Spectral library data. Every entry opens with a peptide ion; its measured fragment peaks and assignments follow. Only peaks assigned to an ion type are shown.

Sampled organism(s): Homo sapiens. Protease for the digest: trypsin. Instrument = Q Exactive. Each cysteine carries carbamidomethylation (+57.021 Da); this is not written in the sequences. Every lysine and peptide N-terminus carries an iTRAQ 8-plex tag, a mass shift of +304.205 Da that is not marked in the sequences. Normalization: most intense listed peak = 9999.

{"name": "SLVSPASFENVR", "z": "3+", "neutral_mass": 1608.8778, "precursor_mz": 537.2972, "x": [102.06,141.10,157.10,158.09,169.10,175.12,185.09,256.13,371.20,388.23,392.24,477.33,487.32,505.33,517.27,576.40,604.39,664.34,673.42,691.43,751.37,822.41,919.46,1006.49], "ab": [1677,4528,2085,1496,2778,6147,1695,1376,1044,2076,7343,2915,3857,9999,2330,1231,3999,2651,2976,1653,7123,5058,3891,1242], "label": ["E immonium","internal PA-CO","internal SP-CO","y1-NH3","internal PA","y1","internal SP","internal SPA","y3-NH3","y3","b1","a2","b2-H2O","b2","y4","a3","b3","y5","b4-H2O","b4","y6","y7","y8","y9"]}
Chance of being right: 99%

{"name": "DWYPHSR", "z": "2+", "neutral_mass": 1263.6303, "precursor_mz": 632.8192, "x": [110.07,112.09,136.08,158.09,175.12,305.21,420.24,479.23,496.26,578.32,606.31,659.32,769.38,845.40], "ab": [9999,885,1055,1442,8191,2257,3704,1202,1745,665,852,640,1067,2862], "label": ["H immonium","R-NH3 immonium","Y immonium","y1-NH3","y1","tag ion","b1","y4-NH3","y4","a2","b2","y5","b3","y6"]}
Chance of being right: 90%

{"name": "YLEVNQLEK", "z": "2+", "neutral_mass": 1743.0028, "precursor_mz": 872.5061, "x": [136.08,305.21,440.28,451.31,468.27,553.36,580.36,581.36,693.44,710.40,804.47,809.47,923.51,935.54,1051.56,1163.64,1293.69], "ab": [1917,3964,3468,6630,9999,1558,2215,4659,1285,6352,677,2259,1178,1207,2030,734,960], "label": ["Y immonium","tag ion","a1","y1","b1","a2","y2","b2","y3","b3","y4-NH3","b4","b5","y5","b6","y7","b8"]}
Chance of being right: 99%

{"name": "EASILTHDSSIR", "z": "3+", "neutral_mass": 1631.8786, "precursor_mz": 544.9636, "x": [102.06,110.07,112.09,158.09,175.12,288.20,357.68,434.25,462.27,505.29,564.33,574.31,577.29,592.32,677.41,687.39,705.40,714.35,815.40,928.49], "ab": [520,9999,311,666,2505,403,836,1151,1658,859,358,1400,1289,2053,279,436,740,760,845,380], "label": ["E immonium","H immonium","R-NH3 immonium","y1-NH3","y1","y2","y6(2+)","b1","y4","b2","a3","b3-H2O","y5","b3","a4","b4-H2O","b4","y6","y7","y8"]}
Chance of being right: 99%